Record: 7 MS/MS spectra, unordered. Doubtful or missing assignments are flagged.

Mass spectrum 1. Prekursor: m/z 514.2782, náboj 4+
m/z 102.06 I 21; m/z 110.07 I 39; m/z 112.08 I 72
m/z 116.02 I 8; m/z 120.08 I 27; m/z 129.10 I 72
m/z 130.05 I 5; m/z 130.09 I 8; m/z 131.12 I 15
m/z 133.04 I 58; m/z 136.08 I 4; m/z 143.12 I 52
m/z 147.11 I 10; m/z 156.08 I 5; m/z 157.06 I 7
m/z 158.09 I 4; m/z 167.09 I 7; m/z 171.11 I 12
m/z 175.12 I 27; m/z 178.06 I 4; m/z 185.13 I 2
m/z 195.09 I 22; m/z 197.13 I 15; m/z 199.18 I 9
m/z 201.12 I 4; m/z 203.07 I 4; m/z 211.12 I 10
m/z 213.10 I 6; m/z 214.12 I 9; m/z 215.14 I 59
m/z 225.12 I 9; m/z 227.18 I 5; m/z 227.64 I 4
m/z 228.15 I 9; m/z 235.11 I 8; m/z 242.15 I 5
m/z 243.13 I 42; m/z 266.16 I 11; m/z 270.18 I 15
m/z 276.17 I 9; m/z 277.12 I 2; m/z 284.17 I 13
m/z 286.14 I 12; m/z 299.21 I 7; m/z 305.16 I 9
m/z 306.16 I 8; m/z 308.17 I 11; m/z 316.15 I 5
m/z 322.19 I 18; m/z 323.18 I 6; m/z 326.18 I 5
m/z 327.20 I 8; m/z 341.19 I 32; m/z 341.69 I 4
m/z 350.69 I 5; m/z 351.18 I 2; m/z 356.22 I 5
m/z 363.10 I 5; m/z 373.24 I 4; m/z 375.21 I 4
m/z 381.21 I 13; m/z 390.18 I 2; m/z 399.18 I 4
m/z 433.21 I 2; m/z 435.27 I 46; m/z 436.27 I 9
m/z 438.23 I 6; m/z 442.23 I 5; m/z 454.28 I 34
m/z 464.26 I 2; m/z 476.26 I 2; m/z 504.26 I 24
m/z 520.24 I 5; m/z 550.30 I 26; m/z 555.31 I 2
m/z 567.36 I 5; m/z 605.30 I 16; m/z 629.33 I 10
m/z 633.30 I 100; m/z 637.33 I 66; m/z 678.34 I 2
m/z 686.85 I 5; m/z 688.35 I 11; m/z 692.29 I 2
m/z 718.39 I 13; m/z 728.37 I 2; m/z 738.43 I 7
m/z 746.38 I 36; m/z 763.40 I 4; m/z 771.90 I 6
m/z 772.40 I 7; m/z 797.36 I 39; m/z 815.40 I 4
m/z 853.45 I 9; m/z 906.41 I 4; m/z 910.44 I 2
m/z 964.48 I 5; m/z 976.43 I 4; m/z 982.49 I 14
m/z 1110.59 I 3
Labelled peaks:
  102.06 immonium E
  110.07 immonium H
  120.08 immonium F
  129.10 y1-18
  130.09 y1-17
  147.11 y1
  215.14 a2
  225.12 b2-18
  227.64 y4^2+
  243.13 b2
  266.16 y2-18
  284.17 y2
  286.14 int GID
  308.17 int LGH
  323.18 y3-18
  327.20 int LK[Formyl]G
  341.19 y3
  356.22 b3
  433.21 int GIDF
  436.27 y4-18
  442.23 int K[Formyl]GID
  454.28 y4
  520.24 int DFKE
  567.36 y5
  629.33 y11^2+
  686.85 y12^2+
  738.43 y7
  771.90 y14^2+
  772.40 y14^2+ M+1
  853.45 y8
  964.48 y9-18
  982.49 y9
  1110.59 y10
ID: IELK[Formyl]GIDFKEDGNILGHK
Match confidence: very likely, 90%
Could also be: none close

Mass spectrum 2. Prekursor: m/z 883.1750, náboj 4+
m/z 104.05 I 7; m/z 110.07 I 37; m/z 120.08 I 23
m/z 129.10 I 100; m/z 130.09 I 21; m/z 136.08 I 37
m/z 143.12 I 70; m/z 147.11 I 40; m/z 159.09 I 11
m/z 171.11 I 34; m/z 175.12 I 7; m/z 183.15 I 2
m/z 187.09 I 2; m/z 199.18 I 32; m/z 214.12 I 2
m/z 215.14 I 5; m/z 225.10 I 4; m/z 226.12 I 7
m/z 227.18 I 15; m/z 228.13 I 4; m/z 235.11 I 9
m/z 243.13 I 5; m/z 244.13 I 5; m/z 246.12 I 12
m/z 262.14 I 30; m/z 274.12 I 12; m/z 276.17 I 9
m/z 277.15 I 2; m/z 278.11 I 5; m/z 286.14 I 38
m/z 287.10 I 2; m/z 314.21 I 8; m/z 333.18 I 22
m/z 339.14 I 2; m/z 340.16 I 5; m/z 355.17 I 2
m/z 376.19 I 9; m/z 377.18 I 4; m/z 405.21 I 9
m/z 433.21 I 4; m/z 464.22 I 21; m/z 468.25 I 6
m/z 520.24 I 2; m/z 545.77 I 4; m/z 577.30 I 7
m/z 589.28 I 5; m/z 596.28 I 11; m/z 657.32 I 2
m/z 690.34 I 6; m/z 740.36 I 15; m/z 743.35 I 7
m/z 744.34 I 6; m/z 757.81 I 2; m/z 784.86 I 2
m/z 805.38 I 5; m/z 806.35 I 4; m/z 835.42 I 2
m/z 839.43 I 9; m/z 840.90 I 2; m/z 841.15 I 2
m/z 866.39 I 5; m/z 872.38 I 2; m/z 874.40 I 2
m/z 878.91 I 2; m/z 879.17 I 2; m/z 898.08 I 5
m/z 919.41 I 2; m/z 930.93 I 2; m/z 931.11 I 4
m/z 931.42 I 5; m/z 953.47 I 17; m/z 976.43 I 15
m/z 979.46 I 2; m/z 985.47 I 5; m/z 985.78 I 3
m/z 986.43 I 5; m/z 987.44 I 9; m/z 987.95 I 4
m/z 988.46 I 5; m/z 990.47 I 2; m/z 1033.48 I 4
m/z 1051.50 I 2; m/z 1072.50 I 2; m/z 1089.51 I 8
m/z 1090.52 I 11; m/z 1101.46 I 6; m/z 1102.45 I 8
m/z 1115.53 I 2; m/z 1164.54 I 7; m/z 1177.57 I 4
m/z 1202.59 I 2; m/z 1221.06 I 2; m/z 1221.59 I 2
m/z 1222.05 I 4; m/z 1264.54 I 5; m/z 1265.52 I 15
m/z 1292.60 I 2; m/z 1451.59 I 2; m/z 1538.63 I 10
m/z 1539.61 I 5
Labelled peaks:
  104.05 immonium M
  110.07 immonium H
  120.08 immonium F
  129.10 y1-18
  130.09 y1-17
  136.08 immonium Y
  143.12 a2
  147.11 y1
  171.11 b2
  199.18 int IL-28
  214.12 int NV
  215.14 int LE-28
  227.18 int IL
  228.13 int NI
  243.13 int LE
  244.13 y2-18
  262.14 y2
  276.17 int FK
  277.15 int YI
  278.11 int YN
  286.14 b3
  287.10 int DGN
  333.18 y3
  377.18 int NVY
  405.21 a4
  433.21 b4
  464.22 y4
  520.24 int DFKE
  577.30 y5
  690.34 b6
  740.36 y6
  805.38 b7
  839.43 y7
  874.40 y14^2+
  878.91 precursor-17^4+
  879.17 precursor-17^4+ M+1
  953.47 y8
  976.43 b9
  990.47 y25^3+
  1072.50 b10-17
  1089.51 b10
  1090.52 b10 M+1
  1164.54 y19^2+
  1202.59 b11
  1221.06 y20^2+
ID: GIDFKEDGNILGH[Oxidation]KLEYNYNSH[Oxidation]NVYIMADK
Match confidence: toss-up, 40%
Could also be: something else - toss-up, 60%

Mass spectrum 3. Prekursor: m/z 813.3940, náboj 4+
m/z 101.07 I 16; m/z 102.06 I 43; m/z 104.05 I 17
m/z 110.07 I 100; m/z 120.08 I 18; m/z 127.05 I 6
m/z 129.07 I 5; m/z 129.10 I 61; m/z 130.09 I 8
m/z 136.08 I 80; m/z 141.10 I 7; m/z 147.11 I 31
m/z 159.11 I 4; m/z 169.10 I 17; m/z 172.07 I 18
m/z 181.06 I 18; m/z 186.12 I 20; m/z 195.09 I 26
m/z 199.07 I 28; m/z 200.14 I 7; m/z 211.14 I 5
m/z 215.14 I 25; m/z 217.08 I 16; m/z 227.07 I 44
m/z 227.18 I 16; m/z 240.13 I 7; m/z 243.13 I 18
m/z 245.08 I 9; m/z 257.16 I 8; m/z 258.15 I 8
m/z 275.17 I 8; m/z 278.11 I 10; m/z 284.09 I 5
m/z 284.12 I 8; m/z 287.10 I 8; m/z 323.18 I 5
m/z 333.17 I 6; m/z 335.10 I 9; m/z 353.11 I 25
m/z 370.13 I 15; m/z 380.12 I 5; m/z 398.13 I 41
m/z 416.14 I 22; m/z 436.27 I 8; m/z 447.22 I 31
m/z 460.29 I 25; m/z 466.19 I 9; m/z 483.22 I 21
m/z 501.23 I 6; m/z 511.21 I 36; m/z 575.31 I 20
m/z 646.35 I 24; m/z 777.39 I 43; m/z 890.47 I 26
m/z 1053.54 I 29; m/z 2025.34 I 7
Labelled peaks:
  101.07 immonium Q
  102.06 a1
  104.05 immonium M
  110.07 immonium H
  129.10 y1-18
  130.09 y1-17
  136.08 immonium Y
  147.11 y1
  172.07 int GN
  195.09 int GH
  215.14 int LE-28
  217.08 a2
  227.07 b2-18
  227.18 int IL
  243.13 int LE
  245.08 b2
  257.16 y2-18
  258.15 y2-17
  275.17 y2
  278.11 int YN
  284.09 b3-18
  287.10 int DGN
  323.18 int GHK
  398.13 b4-18
  416.14 b4
  436.27 int LGHK
  460.29 y3
  511.21 b5-18
  575.31 y4
  646.35 y5
  777.39 y6
  890.47 y7
  1053.54 y8
ID: EDGNILGHKLEYNYNSHNVYIMADK[Carbamidomethyl]QK
Match confidence: toss-up, 40%
Could also be: something else - toss-up, 60%

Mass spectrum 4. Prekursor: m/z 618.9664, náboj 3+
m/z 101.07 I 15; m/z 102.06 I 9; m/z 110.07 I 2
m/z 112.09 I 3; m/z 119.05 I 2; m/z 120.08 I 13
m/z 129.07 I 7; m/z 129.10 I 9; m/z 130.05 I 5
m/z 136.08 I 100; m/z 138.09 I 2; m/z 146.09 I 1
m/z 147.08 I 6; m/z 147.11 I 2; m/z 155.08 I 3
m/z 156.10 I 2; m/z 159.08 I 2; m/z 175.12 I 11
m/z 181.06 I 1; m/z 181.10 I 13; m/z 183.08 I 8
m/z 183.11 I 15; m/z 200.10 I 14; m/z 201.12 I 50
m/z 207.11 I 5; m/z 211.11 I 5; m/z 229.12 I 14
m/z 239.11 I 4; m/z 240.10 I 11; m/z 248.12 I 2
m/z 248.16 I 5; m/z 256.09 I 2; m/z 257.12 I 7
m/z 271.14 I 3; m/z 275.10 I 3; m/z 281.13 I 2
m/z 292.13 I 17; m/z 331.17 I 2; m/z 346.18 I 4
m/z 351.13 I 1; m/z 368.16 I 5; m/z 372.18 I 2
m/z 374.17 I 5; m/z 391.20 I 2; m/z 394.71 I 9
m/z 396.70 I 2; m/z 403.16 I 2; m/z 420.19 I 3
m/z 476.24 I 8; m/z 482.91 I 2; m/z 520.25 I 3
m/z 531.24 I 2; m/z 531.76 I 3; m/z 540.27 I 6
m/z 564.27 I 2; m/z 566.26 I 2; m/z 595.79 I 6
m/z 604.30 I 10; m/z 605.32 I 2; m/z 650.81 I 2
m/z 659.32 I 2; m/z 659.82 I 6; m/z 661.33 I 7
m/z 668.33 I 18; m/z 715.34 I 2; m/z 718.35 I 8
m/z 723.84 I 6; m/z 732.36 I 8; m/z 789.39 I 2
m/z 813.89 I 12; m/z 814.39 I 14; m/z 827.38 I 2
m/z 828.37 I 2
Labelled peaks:
  101.07 immonium Q
  102.06 a1
  112.09 immonium R-17
  136.08 immonium Y
  175.12 y1
  201.12 a2
  211.11 b2-18
  229.12 b2
  257.12 int QQ
  292.13 int YQ
  346.18 y3
  374.17 b3-18
  391.20 int VYQ
  394.71 y8^2+
  420.19 int YQQ
  476.24 y9^2+
  531.76 y10-17^2+
  540.27 y10^2+
  595.79 y11-17^2+
  604.30 y11^2+
  659.32 y12-18^2+
  659.82 y12-17^2+
  668.33 y12^2+
  723.84 y13-17^2+
  732.36 y13^2+
  813.89 y14^2+
  814.39 y14^2+ M+1
ID: EVYQQQQYGSGGR[Dimethyl]GNR
Match confidence: likely, 80%
Could also be: something else - long shot, 20%

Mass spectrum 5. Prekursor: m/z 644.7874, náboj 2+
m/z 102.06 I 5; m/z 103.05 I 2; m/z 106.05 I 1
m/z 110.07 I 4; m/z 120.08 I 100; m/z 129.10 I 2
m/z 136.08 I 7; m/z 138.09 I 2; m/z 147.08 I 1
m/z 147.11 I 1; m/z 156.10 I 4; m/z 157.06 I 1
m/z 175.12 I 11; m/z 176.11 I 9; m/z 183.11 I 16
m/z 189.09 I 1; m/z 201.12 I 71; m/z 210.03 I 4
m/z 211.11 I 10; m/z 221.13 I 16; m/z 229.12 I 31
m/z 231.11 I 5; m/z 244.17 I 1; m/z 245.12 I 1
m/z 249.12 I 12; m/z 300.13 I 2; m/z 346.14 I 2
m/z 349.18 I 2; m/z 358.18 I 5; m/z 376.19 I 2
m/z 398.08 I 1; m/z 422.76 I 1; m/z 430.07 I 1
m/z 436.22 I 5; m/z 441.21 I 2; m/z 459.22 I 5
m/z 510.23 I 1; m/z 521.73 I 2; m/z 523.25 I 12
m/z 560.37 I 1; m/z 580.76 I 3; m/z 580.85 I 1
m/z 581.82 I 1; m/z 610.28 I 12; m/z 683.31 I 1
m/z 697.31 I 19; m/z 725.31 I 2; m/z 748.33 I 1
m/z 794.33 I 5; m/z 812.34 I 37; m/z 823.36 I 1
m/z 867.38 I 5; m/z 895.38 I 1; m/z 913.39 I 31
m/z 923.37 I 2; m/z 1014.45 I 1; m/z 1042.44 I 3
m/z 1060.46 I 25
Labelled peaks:
  102.06 a1
  120.08 immonium F
  175.12 y1
  201.12 a2
  211.11 b2-18
  221.13 int FT-28
  229.12 b2
  231.11 int FT-18
  245.12 y2-17
  249.12 int FT
  349.18 y3
  358.18 b3-18
  376.19 b3
  436.22 y4
  459.22 b4-18
  521.73 y10-18^2+
  523.25 y5
  610.28 y6
  697.31 y7
  794.33 y8-18
  812.34 y8
  895.38 y9-18
  913.39 y9
  1042.44 y10-18
  1060.46 y10
ID: EVFTS[Formyl]SSSSSSR
Match confidence: very likely, 85%
Could also be: something else - long shot, 15%

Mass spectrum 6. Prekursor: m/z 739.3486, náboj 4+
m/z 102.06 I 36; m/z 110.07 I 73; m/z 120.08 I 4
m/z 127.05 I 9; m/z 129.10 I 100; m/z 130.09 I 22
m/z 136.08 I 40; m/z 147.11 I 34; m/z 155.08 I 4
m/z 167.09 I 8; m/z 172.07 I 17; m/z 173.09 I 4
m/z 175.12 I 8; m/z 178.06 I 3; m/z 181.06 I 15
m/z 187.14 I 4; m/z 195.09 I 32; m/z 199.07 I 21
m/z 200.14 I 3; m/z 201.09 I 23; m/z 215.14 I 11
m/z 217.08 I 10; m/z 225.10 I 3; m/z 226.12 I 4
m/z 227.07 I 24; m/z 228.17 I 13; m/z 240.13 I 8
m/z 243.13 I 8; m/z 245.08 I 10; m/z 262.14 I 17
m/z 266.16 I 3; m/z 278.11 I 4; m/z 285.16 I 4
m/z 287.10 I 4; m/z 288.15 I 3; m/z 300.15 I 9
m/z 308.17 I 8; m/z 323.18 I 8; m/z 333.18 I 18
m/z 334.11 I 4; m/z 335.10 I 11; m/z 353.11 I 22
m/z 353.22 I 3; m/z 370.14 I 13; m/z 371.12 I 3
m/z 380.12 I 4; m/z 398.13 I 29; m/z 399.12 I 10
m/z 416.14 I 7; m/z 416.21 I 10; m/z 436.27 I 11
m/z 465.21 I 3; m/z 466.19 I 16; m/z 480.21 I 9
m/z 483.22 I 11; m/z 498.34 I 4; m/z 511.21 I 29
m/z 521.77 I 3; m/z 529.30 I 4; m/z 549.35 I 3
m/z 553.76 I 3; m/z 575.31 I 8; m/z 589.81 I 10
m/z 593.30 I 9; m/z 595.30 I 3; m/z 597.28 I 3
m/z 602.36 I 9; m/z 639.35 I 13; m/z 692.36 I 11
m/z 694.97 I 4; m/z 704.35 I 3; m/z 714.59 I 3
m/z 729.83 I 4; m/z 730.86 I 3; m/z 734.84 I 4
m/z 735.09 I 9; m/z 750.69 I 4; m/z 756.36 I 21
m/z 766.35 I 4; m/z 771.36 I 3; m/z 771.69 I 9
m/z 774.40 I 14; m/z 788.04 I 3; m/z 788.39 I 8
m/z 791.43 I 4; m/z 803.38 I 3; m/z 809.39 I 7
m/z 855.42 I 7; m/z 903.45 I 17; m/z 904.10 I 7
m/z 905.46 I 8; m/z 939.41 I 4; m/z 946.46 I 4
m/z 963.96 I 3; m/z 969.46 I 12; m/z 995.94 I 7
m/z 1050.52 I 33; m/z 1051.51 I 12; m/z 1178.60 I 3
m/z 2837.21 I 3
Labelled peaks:
  102.06 a1
  110.07 immonium H
  129.10 y1-18
  130.09 y1-17
  136.08 immonium Y
  147.11 y1
  167.09 y3^2+
  172.07 int GN
  195.09 int GH
  215.14 int LE-28
  217.08 a2
  225.10 int SH
  227.07 b2-18
  243.13 int LE
  245.08 b2
  262.14 y2
  266.16 int HK
  278.11 int YN
  285.16 int GNI
  287.10 int DGN
  288.15 y5-18^2+
  308.17 int LGH
  323.18 int GHK
  333.18 y3
  334.11 int M[Oxidation]AD
  398.13 b4-18
  399.12 b4-17
  416.14 b4
  416.21 y4-64
  436.27 int LGHK
  480.21 y4
  511.21 b5-18
  521.77 y9-64^2+
  529.30 y5-64
  553.76 y9^2+
  593.30 y5
  595.30 b11-17^2+
  597.28 y10^2+
  692.36 y6-64
  734.84 precursor-18^4+
  735.09 precursor-17^4+
  756.36 y6
  771.69 y19^3+
  788.04 b20^3+
  791.43 y7-64
  809.39 y20^3+
  855.42 y7
  904.10 y23^3+
  939.41 y15^2+
  946.46 b9-18
  969.46 y8
  995.94 y16^2+
ID: EDGNILGHKLEYNYN[Deamidated]SHNVYIM[Oxidation]ADK
Match confidence: toss-up, 50%
Could also be: EDGNILGHKLEYN[Deamidated]YNSHNVYIM[Oxidation]ADK - toss-up, 45%

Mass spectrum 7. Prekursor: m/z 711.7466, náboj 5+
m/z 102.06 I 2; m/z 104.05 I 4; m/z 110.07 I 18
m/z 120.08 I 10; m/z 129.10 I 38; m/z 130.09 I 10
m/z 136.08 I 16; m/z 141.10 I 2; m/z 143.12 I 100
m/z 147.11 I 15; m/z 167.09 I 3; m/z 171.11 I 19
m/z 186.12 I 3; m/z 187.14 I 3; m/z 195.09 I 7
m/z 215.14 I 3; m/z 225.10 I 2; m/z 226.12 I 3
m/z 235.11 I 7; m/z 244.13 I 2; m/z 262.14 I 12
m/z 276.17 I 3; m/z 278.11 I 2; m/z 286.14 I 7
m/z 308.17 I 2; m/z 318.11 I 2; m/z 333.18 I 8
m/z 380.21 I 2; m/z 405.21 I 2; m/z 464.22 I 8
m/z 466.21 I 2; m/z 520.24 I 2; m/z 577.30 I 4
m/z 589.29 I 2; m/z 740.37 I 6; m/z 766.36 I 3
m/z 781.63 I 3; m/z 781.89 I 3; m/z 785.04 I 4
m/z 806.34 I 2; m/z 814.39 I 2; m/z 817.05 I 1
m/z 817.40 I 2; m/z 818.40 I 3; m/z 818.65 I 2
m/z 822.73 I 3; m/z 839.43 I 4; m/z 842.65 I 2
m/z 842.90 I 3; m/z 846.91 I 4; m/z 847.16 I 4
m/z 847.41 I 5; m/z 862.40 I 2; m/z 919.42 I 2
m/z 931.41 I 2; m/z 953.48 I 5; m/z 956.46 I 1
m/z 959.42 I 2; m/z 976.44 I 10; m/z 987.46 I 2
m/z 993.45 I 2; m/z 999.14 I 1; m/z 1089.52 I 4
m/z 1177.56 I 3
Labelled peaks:
  102.06 immonium E
  104.05 immonium M
  110.07 immonium H
  120.08 immonium F
  129.10 y1-18
  130.09 y1-17
  136.08 immonium Y
  143.12 a2
  147.11 y1
  167.09 y3^2+
  171.11 b2
  195.09 int GH
  225.10 int SH
  244.13 y2-18
  262.14 y2
  276.17 int FK
  278.11 int YN
  286.14 b3
  308.17 int LGH
  318.11 int MAD
  333.18 y3
  380.21 int GHK[Carbamidomethyl]
  405.21 int FKE
  464.22 y4
  520.24 int DFKE
  577.30 y5
  589.29 y10^2+
  740.37 y6
  785.04 y19^3+
  822.73 y20^3+
  839.43 y7
  862.40 b8
  953.48 y8
  976.44 b9
  987.46 y16^2+
  1089.52 b10
  1177.56 y10
ID: GIDFKEDGNILGHK[Carbamidomethyl]LEYNYNSHNVYIMADK
Match confidence: toss-up, 40%
Could also be: GIDFKEDGNILGH[Carbamidomethyl]KLEYNYNSHNVYIMADK - long shot, 30%; something else - long shot, 30%

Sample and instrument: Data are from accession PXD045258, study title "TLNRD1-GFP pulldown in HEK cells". The sample was sourced from Homo sapiens. Experimental condition: strain: HEK293T; material: cell lysate; genotype: transient expression of GFP; treatment: GFP bait (control); medium: DMEM with 10% fetal bovine serum; extract: GFP-Trap pulldown. Proteolytic enzyme: trypsin. Instrument: Orbitrap Fusion Lumos (fragmentation by HCD).